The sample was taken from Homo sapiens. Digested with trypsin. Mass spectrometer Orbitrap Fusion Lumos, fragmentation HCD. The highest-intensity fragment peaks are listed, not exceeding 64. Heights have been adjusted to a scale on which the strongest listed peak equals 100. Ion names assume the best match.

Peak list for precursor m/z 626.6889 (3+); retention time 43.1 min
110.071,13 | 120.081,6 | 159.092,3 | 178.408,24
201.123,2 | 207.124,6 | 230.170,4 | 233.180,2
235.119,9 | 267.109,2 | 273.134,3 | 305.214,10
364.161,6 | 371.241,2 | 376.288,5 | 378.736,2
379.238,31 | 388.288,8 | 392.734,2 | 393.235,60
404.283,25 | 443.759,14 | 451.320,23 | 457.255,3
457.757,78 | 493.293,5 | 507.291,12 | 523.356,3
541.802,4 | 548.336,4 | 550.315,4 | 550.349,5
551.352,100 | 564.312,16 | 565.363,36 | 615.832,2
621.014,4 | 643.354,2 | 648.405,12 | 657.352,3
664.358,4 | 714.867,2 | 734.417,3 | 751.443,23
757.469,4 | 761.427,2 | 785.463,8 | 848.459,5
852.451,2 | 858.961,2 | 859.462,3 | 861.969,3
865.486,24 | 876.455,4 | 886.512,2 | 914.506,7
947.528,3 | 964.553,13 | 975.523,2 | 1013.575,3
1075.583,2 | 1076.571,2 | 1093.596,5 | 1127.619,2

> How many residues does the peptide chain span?
The peptide is 10 residues long.

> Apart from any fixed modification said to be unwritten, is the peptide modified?
Yes. Modification entry: a TMTpro tag on the N-terminus and a TMTpro tag on K10.

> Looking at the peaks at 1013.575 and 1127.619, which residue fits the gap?
With a residue mass of 114.043, asparagine (N) matches the gap of 114.044.

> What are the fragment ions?
y1 (451.320); y2 (565.363); y3 (751.443); y4 (865.486); y5 (964.553); y6 (1093.596); y7(2+) (615.832); y8(2+) (664.358); b1 (404.283); b2 (551.352); b3 (648.405); b4 (785.463); b4(2+) (393.235); b5 (914.506); b5(2+) (457.757); b6 (1013.575); b6(2+) (507.291); b7 (1127.619); b7(2+) (564.312); b8(2+) (657.352); y2-17 (548.336); y3-17 (734.417); y4-17 (848.459); y5-17 (947.528); y6-18 (1075.583); y6-17 (1076.571); a1 (376.288); a2 (523.356); a4 (757.469); a5 (886.512); parent-17(3+) (621.014); PH-28 internal (207.124); PH internal (235.119); HE internal (267.109); PHE internal (364.161); H immonium (110.071); F immonium (120.081); W immonium (159.092); whole tag (305.214)

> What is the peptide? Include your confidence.
(tmtpro)-VFPHEVNWNK(tmtpro) (almost certain)

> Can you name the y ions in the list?
y1, y2, y3, y4, y5, y6, y7 and y8.